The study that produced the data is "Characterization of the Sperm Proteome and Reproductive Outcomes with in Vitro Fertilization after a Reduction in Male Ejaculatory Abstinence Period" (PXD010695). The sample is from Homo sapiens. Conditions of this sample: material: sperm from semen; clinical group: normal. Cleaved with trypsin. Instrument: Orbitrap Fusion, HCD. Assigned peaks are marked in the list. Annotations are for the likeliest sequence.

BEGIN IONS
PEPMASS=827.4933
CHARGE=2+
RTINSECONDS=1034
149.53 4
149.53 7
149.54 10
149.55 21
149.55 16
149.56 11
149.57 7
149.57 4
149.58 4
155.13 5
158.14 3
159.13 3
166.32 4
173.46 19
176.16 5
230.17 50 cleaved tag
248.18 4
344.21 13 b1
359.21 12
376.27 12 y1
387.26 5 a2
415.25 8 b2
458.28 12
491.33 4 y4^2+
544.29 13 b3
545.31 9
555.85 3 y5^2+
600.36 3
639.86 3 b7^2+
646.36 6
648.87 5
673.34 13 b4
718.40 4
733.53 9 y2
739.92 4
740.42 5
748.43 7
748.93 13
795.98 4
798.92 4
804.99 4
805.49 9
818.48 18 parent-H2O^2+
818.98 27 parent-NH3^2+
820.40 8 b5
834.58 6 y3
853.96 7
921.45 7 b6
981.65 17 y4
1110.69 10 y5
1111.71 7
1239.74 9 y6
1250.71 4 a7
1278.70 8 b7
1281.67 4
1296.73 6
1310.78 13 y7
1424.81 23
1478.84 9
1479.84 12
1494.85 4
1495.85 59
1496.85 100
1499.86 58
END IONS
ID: (tmt)-NAEEFTK(tmt)K(tmt)
Match confidence: very strong, 99%
Elemental formula: C66[13C]12H127N14[15N]3O21
Calculated mass: 1652.9706 Da
Explained intensity: 34%
Bond coverage: 7 of 7
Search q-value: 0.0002
Residues whose order the peaks leave open: none